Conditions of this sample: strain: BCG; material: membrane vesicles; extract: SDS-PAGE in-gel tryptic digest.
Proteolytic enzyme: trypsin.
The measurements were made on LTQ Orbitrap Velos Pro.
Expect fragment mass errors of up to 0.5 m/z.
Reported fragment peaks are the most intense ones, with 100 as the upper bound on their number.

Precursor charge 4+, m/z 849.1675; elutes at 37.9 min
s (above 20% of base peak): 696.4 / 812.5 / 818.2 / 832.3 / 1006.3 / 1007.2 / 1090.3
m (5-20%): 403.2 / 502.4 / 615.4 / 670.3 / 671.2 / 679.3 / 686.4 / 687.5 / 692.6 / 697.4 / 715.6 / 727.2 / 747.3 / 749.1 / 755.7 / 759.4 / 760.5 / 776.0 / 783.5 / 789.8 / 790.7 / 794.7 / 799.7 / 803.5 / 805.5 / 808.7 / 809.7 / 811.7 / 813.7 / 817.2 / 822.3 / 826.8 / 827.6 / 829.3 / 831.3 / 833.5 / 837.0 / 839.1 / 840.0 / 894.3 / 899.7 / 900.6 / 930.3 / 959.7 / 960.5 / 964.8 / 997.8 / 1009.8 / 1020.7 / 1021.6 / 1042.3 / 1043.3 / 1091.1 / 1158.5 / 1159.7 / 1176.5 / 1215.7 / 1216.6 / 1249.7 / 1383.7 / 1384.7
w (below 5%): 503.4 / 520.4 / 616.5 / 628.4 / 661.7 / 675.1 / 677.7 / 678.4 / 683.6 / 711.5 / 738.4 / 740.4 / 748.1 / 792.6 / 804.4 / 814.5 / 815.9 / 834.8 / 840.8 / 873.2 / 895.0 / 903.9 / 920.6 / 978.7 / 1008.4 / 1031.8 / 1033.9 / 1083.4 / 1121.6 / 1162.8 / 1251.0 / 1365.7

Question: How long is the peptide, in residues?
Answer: Peptide length = 31 residues.

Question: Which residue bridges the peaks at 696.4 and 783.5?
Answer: Taking the difference yields 87.1, in agreement with serine (S), residue mass 87.0.

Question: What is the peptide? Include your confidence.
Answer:
1) TPANQAISM(ox)IDGPAPDGYPIINYEYAIVNNR: almost certain

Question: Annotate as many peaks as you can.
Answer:
1006.3	y17++
1090.3	y19++
696.4	b7
818.2	b17-H2O++
826.8	b17++
615.4	y5
403.2	y3
899.7	b18-H2O++ or y15++
692.6	b14++
1215.7	b12
686.4	y6
502.4	y4
783.5	b8
1383.7	b14
1158.5	b11
697.4	b7 13C
1216.6	b12 13C
1159.7	b11 13C
1384.7	b14 13C
616.5	y5 13C

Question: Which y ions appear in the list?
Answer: y3, y4, y5, y6, y17 and y19.

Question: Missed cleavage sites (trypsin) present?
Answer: There are none.

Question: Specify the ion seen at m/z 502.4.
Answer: The signal at m/z 502.4 corresponds to y4, namely the last 4 residues (VNNR), charge 1+.